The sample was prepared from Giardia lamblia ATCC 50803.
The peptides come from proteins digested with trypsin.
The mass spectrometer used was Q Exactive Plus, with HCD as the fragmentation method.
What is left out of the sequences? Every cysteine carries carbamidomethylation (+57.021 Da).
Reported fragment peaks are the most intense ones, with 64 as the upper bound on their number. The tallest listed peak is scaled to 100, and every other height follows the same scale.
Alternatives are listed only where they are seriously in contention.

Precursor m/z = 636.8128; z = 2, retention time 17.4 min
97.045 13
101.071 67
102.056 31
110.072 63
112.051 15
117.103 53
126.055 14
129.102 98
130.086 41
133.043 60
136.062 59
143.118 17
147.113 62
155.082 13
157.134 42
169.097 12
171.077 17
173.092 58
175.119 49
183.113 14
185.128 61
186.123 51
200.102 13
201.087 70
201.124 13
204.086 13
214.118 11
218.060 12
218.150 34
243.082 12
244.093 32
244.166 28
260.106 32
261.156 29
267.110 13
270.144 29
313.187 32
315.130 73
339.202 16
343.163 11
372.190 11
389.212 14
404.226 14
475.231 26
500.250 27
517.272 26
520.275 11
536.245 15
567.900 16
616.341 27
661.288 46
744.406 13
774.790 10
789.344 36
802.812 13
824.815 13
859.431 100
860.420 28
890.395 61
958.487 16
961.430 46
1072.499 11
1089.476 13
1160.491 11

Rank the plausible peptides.
#1 AENVDQVQQNK (almost certain, 99%)

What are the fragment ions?
y1 (147.113), y2 (261.156), y3 (389.212), y4 (517.272), y5 (616.341), y6 (744.406), y7 (859.431), y8 (958.487), b2 (201.087), b3 (315.130), y1-H2O (129.102), y1-NH3 (130.086), y3-NH3 (372.190), y4-NH3 (500.250), a2 (173.092), int ENV (343.163), imm Q (101.071), imm E (102.056)

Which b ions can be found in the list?
b2 and b3.

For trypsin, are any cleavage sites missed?
None were missed.

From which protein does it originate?
Ankyrin repeat protein 1 (GL50803_003762, A8BJR8, Giardia intestinalis), residues 14 to 24.